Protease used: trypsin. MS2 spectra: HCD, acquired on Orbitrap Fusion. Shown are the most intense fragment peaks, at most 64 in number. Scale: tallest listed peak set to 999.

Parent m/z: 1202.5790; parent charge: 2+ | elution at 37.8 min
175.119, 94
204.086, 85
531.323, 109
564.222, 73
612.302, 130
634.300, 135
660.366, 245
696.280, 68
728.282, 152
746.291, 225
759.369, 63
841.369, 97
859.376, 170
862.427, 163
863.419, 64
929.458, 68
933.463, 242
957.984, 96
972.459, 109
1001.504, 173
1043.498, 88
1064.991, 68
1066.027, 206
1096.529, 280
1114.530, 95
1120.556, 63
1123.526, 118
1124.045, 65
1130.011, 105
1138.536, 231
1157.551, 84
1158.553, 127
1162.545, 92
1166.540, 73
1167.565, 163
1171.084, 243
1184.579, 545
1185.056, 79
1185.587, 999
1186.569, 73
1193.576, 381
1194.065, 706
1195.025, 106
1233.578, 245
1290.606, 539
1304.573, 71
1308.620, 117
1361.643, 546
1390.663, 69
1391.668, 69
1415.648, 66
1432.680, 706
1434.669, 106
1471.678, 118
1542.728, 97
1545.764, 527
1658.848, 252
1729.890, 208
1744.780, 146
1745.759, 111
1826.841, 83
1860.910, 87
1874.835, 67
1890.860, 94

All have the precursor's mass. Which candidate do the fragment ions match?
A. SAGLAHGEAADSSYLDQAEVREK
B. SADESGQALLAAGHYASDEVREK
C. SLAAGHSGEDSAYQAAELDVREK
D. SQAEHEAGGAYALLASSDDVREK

The answer is B. Ion types: b and y; matched: 5 for A, 26 for B, 3 for C and 2 for D.

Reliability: high, 99%
Peak annotations: y4 (531.323), y5 (660.366), b8-H2O (728.282), b8 (746.291), b9-H2O (841.369), b9 (859.376), y7 (862.427), y8 (933.463), y18^2+ (957.984), b10 (972.459), y19^2+ (1001.504), b11 (1043.498), b21^2+ (1064.991), y20^2+ (1066.027), y9 (1096.529), b12 (1114.530), y21^2+ (1123.526), prec-H2O^2+ (1193.576), prec-NH3^2+ (1194.065), y10 (1233.578), y11 (1290.606), b14 (1308.620), y12 (1361.643), y13-NH3 (1415.648), y13 (1432.680), b15 (1471.678), b16 (1542.728), y14 (1545.764), y15 (1658.848), y16 (1729.890), b18 (1744.780)